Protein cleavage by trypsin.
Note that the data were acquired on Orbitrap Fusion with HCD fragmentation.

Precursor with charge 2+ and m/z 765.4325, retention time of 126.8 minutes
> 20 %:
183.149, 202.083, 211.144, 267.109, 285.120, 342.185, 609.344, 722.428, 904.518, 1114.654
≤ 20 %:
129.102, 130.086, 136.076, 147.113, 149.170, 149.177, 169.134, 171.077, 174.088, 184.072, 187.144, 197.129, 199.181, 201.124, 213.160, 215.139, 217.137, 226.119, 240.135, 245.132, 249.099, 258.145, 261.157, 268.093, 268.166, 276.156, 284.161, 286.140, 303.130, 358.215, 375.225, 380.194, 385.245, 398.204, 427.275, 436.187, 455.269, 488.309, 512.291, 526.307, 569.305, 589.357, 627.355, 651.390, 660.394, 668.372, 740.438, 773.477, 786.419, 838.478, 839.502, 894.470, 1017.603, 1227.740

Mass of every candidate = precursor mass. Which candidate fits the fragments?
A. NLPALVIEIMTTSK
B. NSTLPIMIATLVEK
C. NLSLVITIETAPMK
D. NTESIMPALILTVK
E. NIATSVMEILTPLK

B, which is NSTLPIMIATLVEK.

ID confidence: firm, 99%
Peak labels: 285.120 b3-H2O; 1114.654 y10; 202.083 b2; 183.149 internal LP-CO; 211.144 internal LP; 342.185 internal PIM; 904.518 y8; 660.394 y6; 303.130 b3; 526.307 internal PIMIA; 627.355 internal PIMIAT; 589.357 y5; 129.102 y1-H2O; 455.269 internal LPIM; 398.204 b4-H2O; 217.137 internal IM-CO; 147.113 y1; 174.088 a2; 773.477 y7; 488.309 y4; 245.132 internal IM; 215.139 internal TL; 258.145 y2-H2O; 375.225 y3; 276.156 y2; 1017.603 y9; 184.072 b2-H2O; 197.129 internal TL-H2O; 213.160 internal LV; 187.144 internal TL-CO; 130.086 y1-NH3; 385.245 internal ATLV; 1227.740 y11; 358.215 internal IMI